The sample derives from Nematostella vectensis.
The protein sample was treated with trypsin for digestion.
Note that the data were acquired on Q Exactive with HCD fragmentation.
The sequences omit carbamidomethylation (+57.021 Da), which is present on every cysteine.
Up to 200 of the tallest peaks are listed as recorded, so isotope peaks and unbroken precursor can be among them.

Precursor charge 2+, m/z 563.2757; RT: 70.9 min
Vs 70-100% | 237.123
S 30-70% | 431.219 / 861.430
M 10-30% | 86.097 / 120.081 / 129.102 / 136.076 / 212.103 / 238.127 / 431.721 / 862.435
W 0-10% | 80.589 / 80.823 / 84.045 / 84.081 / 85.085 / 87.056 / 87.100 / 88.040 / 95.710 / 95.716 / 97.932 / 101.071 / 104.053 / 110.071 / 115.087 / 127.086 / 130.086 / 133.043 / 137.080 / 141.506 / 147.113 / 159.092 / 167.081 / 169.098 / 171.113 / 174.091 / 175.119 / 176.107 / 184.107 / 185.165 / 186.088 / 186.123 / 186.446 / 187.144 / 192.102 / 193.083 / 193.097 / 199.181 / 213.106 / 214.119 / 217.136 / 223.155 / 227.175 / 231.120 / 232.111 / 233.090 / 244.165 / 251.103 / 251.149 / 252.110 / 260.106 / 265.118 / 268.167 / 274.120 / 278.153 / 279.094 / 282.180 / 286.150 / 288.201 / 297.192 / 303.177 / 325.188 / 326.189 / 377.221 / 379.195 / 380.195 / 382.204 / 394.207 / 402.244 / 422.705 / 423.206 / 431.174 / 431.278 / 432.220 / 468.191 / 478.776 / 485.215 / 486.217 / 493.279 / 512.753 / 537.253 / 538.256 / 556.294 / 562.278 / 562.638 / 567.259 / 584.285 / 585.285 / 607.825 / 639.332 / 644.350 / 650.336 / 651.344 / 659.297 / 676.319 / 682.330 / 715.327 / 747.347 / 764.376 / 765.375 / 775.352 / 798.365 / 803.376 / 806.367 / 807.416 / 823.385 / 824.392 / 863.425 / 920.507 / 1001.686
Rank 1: TYPNICVMK
Certainty: 99%
Close rivals: none in contention
Modified residues: only the fixed ones; Molecular formula: C49H80N12O14S2; Calculated monoisotopic mass: 1124.5358 Da; Precursor error: +0.9 ppm; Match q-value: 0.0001; From protein: Kazal-like domain-containing protein (NEMVEDRAFT_v1g205537, A7S1Y8); Protein positions: 506-514; Measured neutral mass: 1124.537 Da
Fragment assignments: a2 at 237.123 | y7 at 861.430 | y7^2 at 431.219 | immonium Y at 136.076 | immonium L/I at 86.097 | y7^2 M+1 at 431.721 | internal-PN at 212.103 | y7 M+1 at 862.435 | a2 M+1 at 238.127 | y1-H2O at 129.102 | y1 at 147.113 | y6 at 764.376 | immonium K-NH3 at 84.081 | b2 at 265.118 | y5 at 650.336 | internal-PNIC at 485.215 | y4 at 537.253 | y7-NH3^2 at 422.705 | internal-PNI at 325.188 | internal-PNICV at 584.285 | y2 at 278.153 | y1-NH3 at 130.086 | y7^2 M+2 at 432.220 | y6 M+1 at 765.375 | immonium M at 104.053 | internal-PNICVM at 715.327 | y3 at 377.221 | y7-NH3^2 M+1 at 423.206 | internal-CV at 260.106 | internal-PNICV M+1 at 585.285 | immonium N at 87.056 | y5 M+1 at 651.344 | y4 M+1 at 538.256 | immonium C(cam) at 133.043 | immonium L/I M+1 at 87.100 | internal-PN M+1 at 213.106 | internal-PN-CO at 184.107 | immonium Y M+1 at 137.080 | internal-PNI M+1 at 326.189 | internal-CV-CO at 232.111 | y6-NH3 at 747.347 | y8^2 at 512.753 | internal-IC at 274.120 | internal-PNIC M+1 at 486.217 | immonium K-NH3 M+1 at 85.085